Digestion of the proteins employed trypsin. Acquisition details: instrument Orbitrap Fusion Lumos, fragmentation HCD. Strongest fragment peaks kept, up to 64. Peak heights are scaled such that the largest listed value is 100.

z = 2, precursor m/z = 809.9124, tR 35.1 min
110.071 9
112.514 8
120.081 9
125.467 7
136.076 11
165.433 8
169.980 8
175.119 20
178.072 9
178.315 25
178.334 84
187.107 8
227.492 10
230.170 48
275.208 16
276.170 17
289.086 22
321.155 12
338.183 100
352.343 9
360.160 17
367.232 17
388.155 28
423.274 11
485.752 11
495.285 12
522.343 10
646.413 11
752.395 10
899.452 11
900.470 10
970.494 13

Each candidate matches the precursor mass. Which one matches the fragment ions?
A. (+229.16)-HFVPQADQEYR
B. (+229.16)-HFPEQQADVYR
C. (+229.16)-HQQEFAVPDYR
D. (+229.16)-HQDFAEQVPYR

The answer is C, (+229.16)-HQQEFAVPDYR.

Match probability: 99%
Peaks accounted for: 110.071 is immonium H | 120.081 is immonium F | 136.076 is immonium Y | 175.119 is y1 | 230.170 is intact tag | 321.155 is y2-NH3 | 338.183 is y2 | 367.232 is b1 | 485.752 is b6++ | 495.285 is b2 | 752.395 is b4 | 899.452 is b5 | 970.494 is b6